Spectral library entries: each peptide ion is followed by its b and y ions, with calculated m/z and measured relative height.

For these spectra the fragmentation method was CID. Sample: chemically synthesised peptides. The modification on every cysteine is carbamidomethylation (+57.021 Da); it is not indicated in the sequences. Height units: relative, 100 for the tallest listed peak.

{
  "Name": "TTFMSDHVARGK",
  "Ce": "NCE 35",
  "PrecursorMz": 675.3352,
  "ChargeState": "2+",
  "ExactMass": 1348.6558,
  "masses": [667.400,574.287,869.459,431.272,602.282,919.398,1000.499,530.341,481.212,500.753,782.427,1147.568,624.811,350.171,573.772,820.329,990.435,360.235,334.204,435.233,683.271,1146.536,203.103,204.134,1203.557,568.244],
  "heights": [100,50,26,19,14,13,12,11,10,10,10,9,8,7,7,7,6,5,3,3,3,3,2,2,2,1],
  "annotation": ["y6+","y10++","y8+","y4+","b11++","b8+","y9+","y5+","b4+","y9++","y7+","y10+","y11++","b3+","b10++","b7+","b9+","y3+","y6++","y8++","b6+","b10+","b2+","y2+","b11+","b5+"]
}

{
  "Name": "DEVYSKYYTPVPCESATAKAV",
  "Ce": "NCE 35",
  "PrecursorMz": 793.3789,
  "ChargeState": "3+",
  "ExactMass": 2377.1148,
  "masses": [517.253,1033.498,1017.996,1345.631,1131.025,673.319,615.313,665.837,1095.507,1067.530,1132.567,936.445,1149.510,623.785,1048.462,1031.459,344.145,776.415,245.077,575.259,647.372,892.948,945.417,1229.620,566.787,995.941,507.209,722.336,747.369,885.399,317.218,489.303,828.901,388.255,560.340,594.241,721.846,866.382,909.898,468.726,524.735,1330.667],
  "heights": [100,92,62,43,42,41,40,34,34,31,31,30,29,19,17,16,8,8,7,6,6,6,6,6,5,5,4,4,4,4,3,3,3,2,2,2,2,2,2,1,1,1],
  "annotation": ["y10++","y10+","y18++","b11+","b20++","b11++","y12++","y13++","b19++","y19++","y11+","y9+","b9+","b10++","b8+","b18++","b3+","y8+","b2+","b9++","y7+","y16++","b16++","y12+","y11++","b17++","b4+","b6+","y14++","b7+","y3+","y5+","y15++","y4+","y6+","b5+","b12++","b14++","b15++","y9++","b8++","y13+"]
}

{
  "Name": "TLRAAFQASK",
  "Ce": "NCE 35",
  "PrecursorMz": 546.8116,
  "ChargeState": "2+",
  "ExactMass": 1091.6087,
  "masses": [859.478,946.510,788.441,660.383,234.145,305.182,722.383,513.314,371.240,430.243,394.724,580.309,433.241,439.746,442.277,473.759,651.346,330.695,496.288,878.484,215.139],
  "heights": [100,75,70,34,30,23,23,19,13,13,11,11,9,9,8,8,8,6,6,6,4],
  "annotation": ["b8+","b9+","b7+","b6+","y2+","y3+","y7+","b5+","b3+","b8++","b7++","y5+","y4+","y8++","b4+","b9++","y6+","b6++","y9++","y8+","b2+"]
}

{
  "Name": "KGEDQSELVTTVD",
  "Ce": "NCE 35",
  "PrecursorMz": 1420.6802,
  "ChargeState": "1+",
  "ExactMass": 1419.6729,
  "masses": [1287.643,986.479,1188.574,1087.527,887.411,774.326,558.252,645.284,991.494,430.193,1292.585],
  "heights": [100,82,33,31,23,13,4,3,3,2,1],
  "annotation": ["b12+","b9+","b11+","b10+","b8+","b7+","b5+","b6+","y9+","b4+","y12+"]
}

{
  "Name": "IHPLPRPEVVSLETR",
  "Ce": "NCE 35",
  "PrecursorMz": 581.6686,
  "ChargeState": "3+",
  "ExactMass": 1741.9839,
  "masses": [746.928,251.150,734.420],
  "heights": [100,10,2],
  "annotation": ["y13++","b2+","b13++"]
}

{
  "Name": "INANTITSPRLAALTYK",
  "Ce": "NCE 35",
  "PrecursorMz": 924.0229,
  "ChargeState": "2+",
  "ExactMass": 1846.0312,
  "masses": [1220.700,810.459,1436.822,1032.620,1119.652,1333.784,1537.870,411.224,867.481,1252.701,769.438,774.941,1700.933,595.345,667.396,1323.738,1434.832,524.308,850.970,666.382,310.176,1068.580,1181.664,717.919,779.466,413.214,627.346,662.373,728.394,1548.874,1619.911,299.171,468.287,514.262,591.336,610.854,912.479],
  "heights": [100,57,56,54,49,40,31,25,22,21,18,15,14,12,12,12,12,11,11,10,8,8,8,7,7,4,4,4,4,4,4,3,3,3,3,3,1],
  "annotation": ["y11+","y15++","b14+","y9+","y10+","y12+","b15+","y3+","y16++","b12+","b15++","y14++","b16+","y5+","y12++","b13+","y13+","y4+","b16++","y6+","y2+","b10+","b11+","y13++","y7+","b4+","b6+","b13++","b7+","y14+","y15+","b3+","y8++","b5+","b11++","y11++","b9+"]
}

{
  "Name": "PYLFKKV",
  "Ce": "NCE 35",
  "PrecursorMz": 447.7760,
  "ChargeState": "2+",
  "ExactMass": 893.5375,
  "masses": [389.237,634.429,261.123,521.345,374.276,246.181,797.492,649.371,399.250,777.466],
  "heights": [100,88,48,37,28,19,19,13,8,7],
  "annotation": ["b6++","y5+","b2+","y4+","y3+","y2+","y6+","b5+","y6++","b6+"]
}

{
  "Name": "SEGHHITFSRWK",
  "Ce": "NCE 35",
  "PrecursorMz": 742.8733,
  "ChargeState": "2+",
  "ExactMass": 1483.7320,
  "masses": [824.441,634.836,937.525,1074.584,661.305,669.821,548.221,576.325,411.162,723.394,537.796,606.325,1152.554,699.357,909.421,333.192,489.293,762.353,412.724,996.453,498.730,469.266,1338.634],
  "heights": [100,86,71,68,58,53,36,30,23,22,19,13,12,7,7,6,6,6,3,3,2,1,1],
  "annotation": ["y6+","y10++","y7+","y8+","b6+","b11++","b5+","y4+","b4+","y5+","y8++","y9++","b10+","y11++","b8+","y2+","y3+","b7+","y6++","b9+","b9++","y7++","b11+"]
}

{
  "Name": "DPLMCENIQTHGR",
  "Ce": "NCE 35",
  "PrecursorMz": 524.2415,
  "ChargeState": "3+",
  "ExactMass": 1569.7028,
  "masses": [557.757,623.277,679.819,326.171,457.212,470.247,477.741,598.306,413.220,860.328,213.087,369.199,617.242,185.103,232.140,356.198,670.292,728.345,746.285,825.433,973.412,711.390],
  "heights": [100,75,56,23,14,11,10,10,6,5,4,4,4,3,2,2,2,2,2,2,2,1],
  "annotation": ["y9++","y10++","y11++","b3+","b4+","y4+","y8++","y5+","y7++","b7+","b2+","y3+","b5+","y3++","y2+","y6++","b11++","y12++","b6+","y7+","b8+","y6+"]
}

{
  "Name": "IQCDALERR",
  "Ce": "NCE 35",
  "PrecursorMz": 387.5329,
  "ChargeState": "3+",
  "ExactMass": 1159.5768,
  "masses": [460.263,524.254,322.696,242.150,380.209,166.114,331.220,517.208],
  "heights": [100,26,14,9,3,2,2,2],
  "annotation": ["y3+","y8++","y5++","b2+","y6++","y2++","y2+","b4+"]
}

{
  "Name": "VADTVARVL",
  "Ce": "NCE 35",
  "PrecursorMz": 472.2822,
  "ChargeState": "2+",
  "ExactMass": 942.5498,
  "masses": [458.309,406.735,486.256,387.271,773.452,557.377,812.462,713.394,286.140,658.425,231.170,171.113,357.201,844.489,422.748],
  "heights": [100,60,38,28,28,23,19,16,10,10,9,8,6,3,1],
  "annotation": ["y4+","b8++","b5+","y3+","y7+","y5+","b8+","b7+","b3+","y6+","y2+","b2+","b7++","y8+","y8++"]
}